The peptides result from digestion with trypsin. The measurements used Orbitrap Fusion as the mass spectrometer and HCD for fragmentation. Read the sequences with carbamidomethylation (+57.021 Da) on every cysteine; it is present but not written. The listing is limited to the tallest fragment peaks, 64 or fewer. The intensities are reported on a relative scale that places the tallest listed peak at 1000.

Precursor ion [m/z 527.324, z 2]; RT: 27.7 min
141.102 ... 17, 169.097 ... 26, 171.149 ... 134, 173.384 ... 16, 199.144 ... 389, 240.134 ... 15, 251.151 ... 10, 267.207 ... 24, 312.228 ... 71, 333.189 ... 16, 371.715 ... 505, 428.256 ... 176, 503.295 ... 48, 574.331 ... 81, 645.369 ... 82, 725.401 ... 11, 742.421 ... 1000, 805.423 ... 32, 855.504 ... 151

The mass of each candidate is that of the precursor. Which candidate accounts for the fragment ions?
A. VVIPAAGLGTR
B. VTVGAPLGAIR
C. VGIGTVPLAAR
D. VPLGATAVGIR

Candidate A: VVIPAAGLGTR.

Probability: 99%
Annotation: 333.189: y3, 503.295: y5, 574.331: y6, 645.369: y7, 742.421: y8, 371.715: y8^2, 855.504: y9, 428.256: y9^2, 199.144: b2, 312.228: b3, 725.401: y8-17, 171.149: a2, 141.102: internal PA-28, 169.097: internal PA, 240.134: internal PAA